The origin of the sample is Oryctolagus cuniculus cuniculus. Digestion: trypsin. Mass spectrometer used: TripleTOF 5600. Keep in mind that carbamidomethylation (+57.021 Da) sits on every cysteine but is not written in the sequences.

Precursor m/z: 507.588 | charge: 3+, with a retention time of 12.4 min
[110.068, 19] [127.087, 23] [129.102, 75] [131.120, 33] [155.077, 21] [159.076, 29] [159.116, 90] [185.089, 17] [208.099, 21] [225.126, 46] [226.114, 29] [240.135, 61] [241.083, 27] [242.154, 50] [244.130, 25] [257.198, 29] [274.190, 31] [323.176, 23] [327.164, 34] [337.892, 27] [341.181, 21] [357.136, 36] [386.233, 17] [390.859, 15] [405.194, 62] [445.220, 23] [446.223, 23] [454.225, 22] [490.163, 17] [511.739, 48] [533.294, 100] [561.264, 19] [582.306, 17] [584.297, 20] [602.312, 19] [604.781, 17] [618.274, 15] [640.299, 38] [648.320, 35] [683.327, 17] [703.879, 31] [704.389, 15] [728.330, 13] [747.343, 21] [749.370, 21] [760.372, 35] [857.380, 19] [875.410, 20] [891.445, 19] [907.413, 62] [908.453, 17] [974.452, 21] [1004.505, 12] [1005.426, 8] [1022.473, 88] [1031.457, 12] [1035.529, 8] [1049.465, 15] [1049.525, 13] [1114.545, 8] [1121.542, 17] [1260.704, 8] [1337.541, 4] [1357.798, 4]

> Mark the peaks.
405.194: y3; 533.294: y4; 648.320: y5; 749.370: y6; 454.225: y8++; 1022.473: y9; 511.739: y9++; 1121.542: y10; 561.264: y10++; 604.781: y11++; 640.299: y12++; 242.154: b2; 445.220: y8-H2O++; 1005.426: y9-NH3; 225.126: b2-NH3; 446.223: int(TTDK)

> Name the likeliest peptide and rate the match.
LQASVDGTTDKKEE (99%)

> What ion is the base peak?
At m/z 533.294: y4, corresponding to the last 4 residues (KKEE), charge 1+.

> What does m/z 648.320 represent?
The peak at m/z 648.320 is y5: the last 5 residues (DKKEE), charge 1+.

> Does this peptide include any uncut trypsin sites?
It contains 2, located after K11 and K12.